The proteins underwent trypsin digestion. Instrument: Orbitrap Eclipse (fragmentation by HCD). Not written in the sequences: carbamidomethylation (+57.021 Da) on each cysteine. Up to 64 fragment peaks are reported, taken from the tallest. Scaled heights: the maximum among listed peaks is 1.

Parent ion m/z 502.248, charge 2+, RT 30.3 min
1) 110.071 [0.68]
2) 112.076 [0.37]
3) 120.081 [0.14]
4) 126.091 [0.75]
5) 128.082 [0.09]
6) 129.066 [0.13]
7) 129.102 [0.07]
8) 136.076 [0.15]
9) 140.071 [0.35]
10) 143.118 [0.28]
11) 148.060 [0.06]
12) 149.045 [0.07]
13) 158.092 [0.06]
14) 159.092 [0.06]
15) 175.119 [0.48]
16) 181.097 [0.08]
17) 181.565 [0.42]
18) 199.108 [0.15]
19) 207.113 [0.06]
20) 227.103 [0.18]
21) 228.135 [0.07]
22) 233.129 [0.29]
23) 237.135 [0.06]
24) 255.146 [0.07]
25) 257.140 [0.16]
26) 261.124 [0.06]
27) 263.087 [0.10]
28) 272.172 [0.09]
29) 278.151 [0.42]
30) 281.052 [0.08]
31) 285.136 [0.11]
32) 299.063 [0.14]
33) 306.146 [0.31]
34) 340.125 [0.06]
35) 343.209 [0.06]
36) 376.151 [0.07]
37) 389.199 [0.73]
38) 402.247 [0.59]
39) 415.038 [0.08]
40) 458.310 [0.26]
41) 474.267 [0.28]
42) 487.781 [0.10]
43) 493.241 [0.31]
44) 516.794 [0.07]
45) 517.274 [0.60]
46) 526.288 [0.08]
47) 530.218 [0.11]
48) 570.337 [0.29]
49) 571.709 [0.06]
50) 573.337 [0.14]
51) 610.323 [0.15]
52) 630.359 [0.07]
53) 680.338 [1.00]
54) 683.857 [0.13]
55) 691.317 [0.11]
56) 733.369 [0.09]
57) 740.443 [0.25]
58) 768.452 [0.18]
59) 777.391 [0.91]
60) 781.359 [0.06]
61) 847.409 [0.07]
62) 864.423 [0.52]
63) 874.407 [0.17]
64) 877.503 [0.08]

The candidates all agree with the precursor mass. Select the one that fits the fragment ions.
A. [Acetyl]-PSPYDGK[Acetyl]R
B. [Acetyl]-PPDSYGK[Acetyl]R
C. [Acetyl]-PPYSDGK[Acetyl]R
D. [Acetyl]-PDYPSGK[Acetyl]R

Best fit: A
Matched b and y fragment ions: 9 for A, 4 for B, 5 for C and 4 for D.

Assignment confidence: 99%
Assignments: a1 112.076 | imm. K(ac)-NH3 126.091 | imm. Y 136.076 | b1 140.071 | imm. K(ac) 143.118 | y1-NH3 158.092 | y1 175.119 | a2 199.108 | b2 227.103 | internal GK[Acetyl] 228.135 | internal PY-CO 233.129 | internal PY 261.124 | b3-H2O 306.146 | internal PYD 376.151 | y6++ 389.199 | y3 402.247 | parent-H2O++ 493.241 | y4 517.274 | y5 680.338 | y6 777.391 | y7 864.423